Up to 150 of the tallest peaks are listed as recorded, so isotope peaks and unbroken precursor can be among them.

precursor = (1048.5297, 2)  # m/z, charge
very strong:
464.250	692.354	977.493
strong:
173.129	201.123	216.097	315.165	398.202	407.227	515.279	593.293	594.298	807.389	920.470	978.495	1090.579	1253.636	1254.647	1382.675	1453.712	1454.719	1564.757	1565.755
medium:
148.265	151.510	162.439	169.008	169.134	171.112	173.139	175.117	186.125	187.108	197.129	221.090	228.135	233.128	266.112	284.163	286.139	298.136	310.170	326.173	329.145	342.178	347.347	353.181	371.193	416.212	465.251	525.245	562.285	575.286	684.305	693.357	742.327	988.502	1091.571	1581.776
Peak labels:
407.227  y3 +PYK
464.250  y4 +G
593.293  y5 +E
692.354  y6 +V
807.389  y7 +D
920.470  y8 +L
977.493  y9 +G
1090.579  y10 +L
1253.636  y11 +Y
1382.675  y12 +E
1453.712  y13 +A
1581.776  y14 +Q
201.123  b2 +SL
416.212  b4 +TN
515.279  b5 +V
575.286  y5-18
1564.757  y14-17
284.163  b3-18
398.202  b4-18
173.129  a2
171.112  internal LG
216.097  internal TN
228.135  internal VQ
286.139  internal GLD
315.165  internal TNV
329.145  internal QAE
342.178  internal NVQ
465.251  y4+i
594.298  y5+i
693.357  y6+i
978.495  y9+i
1254.647  y11+i
1454.719  y13+i
1565.755  y14-17+i
Call: SLTNVQAEYLGLDVEGPYK
Assignment confidence: 99%
Mods: none
Precursor mass error: -1.2 ppm
Explained intensity: 80%
Bond coverage: 14 of 18
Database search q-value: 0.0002
Protein match: Adenosylhomocysteinase (MMYC01_200897, A0A175WGQ4)
Location: 425-443
Residues the ladder does not order: S1-L2, T3-N4, P17-K19

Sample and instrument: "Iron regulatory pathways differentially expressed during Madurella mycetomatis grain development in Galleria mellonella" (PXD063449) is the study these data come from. Sample source (organism): Madurella mycetomatis. The digest was prepared with trypsin. Measured on Q Exactive (HCD).